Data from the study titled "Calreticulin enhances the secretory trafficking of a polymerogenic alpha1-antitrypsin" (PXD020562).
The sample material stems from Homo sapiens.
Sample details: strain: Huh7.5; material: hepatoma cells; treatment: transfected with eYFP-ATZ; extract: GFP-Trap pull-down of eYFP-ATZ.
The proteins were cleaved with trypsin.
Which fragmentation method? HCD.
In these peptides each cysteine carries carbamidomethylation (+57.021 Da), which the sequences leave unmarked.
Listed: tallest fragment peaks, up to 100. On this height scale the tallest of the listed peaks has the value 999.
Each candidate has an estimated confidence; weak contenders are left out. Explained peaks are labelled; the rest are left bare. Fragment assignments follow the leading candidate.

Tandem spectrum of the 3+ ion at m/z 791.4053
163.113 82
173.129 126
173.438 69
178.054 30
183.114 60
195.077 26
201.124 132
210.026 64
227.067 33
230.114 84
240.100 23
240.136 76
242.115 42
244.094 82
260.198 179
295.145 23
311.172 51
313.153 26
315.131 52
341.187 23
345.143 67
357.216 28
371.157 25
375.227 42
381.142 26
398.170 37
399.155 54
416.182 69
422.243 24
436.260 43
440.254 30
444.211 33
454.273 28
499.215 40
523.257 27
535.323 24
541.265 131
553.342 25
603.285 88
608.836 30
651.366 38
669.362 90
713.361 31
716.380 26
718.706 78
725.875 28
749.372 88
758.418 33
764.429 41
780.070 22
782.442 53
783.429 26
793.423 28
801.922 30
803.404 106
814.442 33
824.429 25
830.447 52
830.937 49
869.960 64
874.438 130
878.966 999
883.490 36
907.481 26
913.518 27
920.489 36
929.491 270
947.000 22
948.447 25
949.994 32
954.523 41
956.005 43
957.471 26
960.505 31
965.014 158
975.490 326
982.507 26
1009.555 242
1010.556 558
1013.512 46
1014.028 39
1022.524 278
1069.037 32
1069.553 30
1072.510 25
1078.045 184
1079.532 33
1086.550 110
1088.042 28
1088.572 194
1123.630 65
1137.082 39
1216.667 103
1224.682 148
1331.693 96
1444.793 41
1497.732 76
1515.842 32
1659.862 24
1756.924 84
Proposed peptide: no peptide assigned
Observed mass: 2371.194 Da